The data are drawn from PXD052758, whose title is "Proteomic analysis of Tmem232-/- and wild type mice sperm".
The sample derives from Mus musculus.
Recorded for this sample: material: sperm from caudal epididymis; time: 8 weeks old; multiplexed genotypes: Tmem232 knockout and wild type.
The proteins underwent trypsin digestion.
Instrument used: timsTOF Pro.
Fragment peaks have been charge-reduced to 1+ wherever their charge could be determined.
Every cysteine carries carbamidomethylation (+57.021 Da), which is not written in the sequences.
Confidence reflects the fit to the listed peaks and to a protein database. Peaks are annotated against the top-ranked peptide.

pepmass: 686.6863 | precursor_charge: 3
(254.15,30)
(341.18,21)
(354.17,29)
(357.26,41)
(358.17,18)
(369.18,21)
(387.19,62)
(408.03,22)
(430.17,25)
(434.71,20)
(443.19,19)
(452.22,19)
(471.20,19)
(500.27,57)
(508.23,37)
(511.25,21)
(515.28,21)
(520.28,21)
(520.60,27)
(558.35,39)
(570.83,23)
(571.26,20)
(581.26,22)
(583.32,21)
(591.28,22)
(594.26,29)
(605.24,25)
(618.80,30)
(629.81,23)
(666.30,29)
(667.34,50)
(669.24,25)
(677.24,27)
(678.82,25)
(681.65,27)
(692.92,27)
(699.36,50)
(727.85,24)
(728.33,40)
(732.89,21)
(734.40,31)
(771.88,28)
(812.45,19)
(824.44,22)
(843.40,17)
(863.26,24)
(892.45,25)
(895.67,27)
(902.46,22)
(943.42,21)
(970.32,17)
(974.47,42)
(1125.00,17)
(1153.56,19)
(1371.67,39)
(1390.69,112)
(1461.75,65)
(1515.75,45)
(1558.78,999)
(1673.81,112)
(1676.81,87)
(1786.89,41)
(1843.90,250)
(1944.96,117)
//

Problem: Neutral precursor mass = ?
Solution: Applying (m/z − 1.00728) × 3 yields 2057.037 Da.

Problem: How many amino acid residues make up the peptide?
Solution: The peptide has 19 residues.

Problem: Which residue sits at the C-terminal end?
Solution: Arginine (R).

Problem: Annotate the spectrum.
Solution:
* 558.35 = y4
* 618.80 = y10^2
* 667.34 = y11^2 +P
* 1390.69 = y12 +G
* 1461.75 = y13 +A
* 1558.78 = y14 +P
* 1673.81 = y15 +D
* 1786.89 = y16 +L
* 1843.90 = y17 +G
* 1944.96 = y18 +T
* 500.27 = b5
* 812.45 = y7-NH3
* 254.15 = b3-H2O
* 387.19 = TGLD internal

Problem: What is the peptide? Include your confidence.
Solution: ITGLDPAGPMFEGVDINRR - near certain

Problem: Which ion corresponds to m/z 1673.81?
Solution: The peak at m/z 1673.81 comes from y15, that is, the last 15 residues (DPAGPMFEGVDINRR), charge 1+.